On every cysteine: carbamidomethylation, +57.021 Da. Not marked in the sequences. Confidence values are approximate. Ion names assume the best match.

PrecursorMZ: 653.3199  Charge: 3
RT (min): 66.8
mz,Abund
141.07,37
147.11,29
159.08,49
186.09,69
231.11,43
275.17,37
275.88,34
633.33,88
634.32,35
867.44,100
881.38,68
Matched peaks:
* 147.11 = y1
* 159.08 = a2
* 275.17 = y2
* 633.33 = y6
* 867.44 = y8
* 881.38 = b8
Possible identities:
1) GENDLSHQPISFGGMLQK (0.90)
PTMs: none
Theoretical neutral mass: 1956.9364 Da
Precursor error: +0.8 ppm
Matched intensity: 63%
Backbone bonds with an ion: 5 of 17
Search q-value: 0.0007
Protein: Cell division protein FtsA (ftsA, A0A0H2UR24)
Position in protein: 386-403
Species: Streptococcus pneumoniae
Observed mass: 1956.938 Da
Residues whose order the peaks leave open: G1-Q8, P9-I10, S11-F12, G13-L16

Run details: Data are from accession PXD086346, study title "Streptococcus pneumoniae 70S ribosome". The sample analysed here came from Streptococcus pneumoniae TIGR4. Recorded for this sample: strain: TIGR4; material: purified 70S ribosome; genotype: wild type; extract: in-gel trypsin digest, three gel slices. Peptides were generated by digestion with trypsin. The instrument was Q Exactive HF.